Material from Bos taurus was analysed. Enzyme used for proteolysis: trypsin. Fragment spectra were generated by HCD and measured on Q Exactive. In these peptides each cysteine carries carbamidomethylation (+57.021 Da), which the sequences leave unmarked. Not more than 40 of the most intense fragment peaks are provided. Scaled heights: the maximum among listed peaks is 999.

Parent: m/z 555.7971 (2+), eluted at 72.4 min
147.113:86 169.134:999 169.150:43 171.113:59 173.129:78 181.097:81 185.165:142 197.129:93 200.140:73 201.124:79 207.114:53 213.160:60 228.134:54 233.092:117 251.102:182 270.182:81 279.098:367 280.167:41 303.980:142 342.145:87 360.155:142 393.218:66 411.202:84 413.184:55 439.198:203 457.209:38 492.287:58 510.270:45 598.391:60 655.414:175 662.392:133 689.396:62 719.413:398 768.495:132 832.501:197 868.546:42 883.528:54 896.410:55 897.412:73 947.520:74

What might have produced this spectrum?
YDLGGLVM(+15.99)VK (confident)

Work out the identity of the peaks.
- 147.11: y_1
- 393.22: y_3
- 492.29: y_4
- 662.39: y_6
- 719.41: y_7
- 832.50: y_8
- 947.52: y_9
- 279.10: b_2
- 598.39: y_6-CH4SO
- 655.41: y_7-CH4SO
- 768.50: y_8-CH4SO
- 883.53: y_9-CH4SO
- 251.10: a_2
- 228.13: int LGG
- 270.18: int GLV

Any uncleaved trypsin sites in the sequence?
Missed sites: 0.

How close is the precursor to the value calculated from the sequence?
Calculation gives m/z 555.7968, hence an error of +0.5 ppm.

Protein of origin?
Nicotinate-nucleotide pyrophosphorylase [carboxylating] (QPRT, Q3T063), residues 162 to 171.

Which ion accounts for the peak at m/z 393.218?
It is y_3 at m/z 393.218: the last 3 residues (MVK), charge 1+.